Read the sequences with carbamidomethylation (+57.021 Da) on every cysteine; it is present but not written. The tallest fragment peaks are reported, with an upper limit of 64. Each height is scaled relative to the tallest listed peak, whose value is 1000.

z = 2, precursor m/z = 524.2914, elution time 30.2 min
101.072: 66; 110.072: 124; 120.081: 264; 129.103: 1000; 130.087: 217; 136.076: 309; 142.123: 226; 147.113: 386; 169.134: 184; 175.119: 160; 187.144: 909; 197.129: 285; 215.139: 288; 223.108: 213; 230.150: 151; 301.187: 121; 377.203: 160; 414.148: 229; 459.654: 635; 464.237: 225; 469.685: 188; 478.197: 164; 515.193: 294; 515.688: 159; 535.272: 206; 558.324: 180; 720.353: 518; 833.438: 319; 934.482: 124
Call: ITIGQASTEK
Certainty: 0.99
PTMs: none
Calculated monoisotopic mass: 1046.5608 Da
Precursor mass error: +7.1 ppm
Intensity explained: 57%
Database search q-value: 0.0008
Protein's organism: Equus caballus
Measured neutral mass: 1046.568 Da
Residues the ladder does not order: G4-Q5, T8-E9
Labelled peaks:
* 101.07 = imm Q
* 129.10 = y1-H2O
* 130.09 = y1-NH3
* 147.11 = y1
* 187.14 = a2
* 197.13 = b2-H2O
* 215.14 = b2
* 377.20 = y3
* 464.24 = y4
* 535.27 = y5
* 720.35 = y7
* 833.44 = y8
* 934.48 = y9

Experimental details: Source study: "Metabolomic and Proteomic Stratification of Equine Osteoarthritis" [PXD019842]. The sample is from Equus caballus. Recorded for this sample: material: synovial fluid; extract: ProteoMiner depleted. Enzyme: trypsin. Spectra were acquired on Q Exactive.